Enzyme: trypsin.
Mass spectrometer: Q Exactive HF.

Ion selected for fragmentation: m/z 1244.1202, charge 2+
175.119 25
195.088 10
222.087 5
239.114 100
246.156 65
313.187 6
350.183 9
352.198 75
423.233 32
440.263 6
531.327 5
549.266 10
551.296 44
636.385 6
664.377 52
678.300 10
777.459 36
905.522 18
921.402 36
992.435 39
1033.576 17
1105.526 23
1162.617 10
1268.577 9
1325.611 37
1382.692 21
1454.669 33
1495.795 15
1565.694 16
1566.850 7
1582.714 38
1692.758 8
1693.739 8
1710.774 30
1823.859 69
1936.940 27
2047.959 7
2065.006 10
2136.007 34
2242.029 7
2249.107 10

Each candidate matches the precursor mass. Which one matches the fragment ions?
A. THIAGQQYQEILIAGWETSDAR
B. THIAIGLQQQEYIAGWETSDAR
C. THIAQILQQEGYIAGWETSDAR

Final answer: C, THIAQILQQEGYIAGWETSDAR.

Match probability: 0.99
Peak annotations: {"239.114": "b2", "352.198": "b3", "1823.859": "y16", "246.156": "y2", "664.377": "b6", "551.296": "b5", "992.435": "y9", "1582.714": "y14", "1325.611": "y12", "777.459": "b7", "921.402": "y8", "2136.007": "y19", "1454.669": "y13", "423.233": "b4", "1710.774": "y15", "1936.940": "y17", "175.119": "y1", "1105.526": "y10", "1382.692": "b12", "905.522": "b8", "1033.576": "b9", "1565.694": "y14-NH3", "1495.795": "b13", "678.300": "y6", "2249.107": "y20", "2065.006": "y18", "1162.617": "b10", "549.266": "y5", "1268.577": "y11", "1692.758": "y15-H2O", "1693.739": "y15-NH3", "1566.850": "b14", "2047.959": "y18-NH3", "636.385": "a6", "313.187": "int(IAQ)"}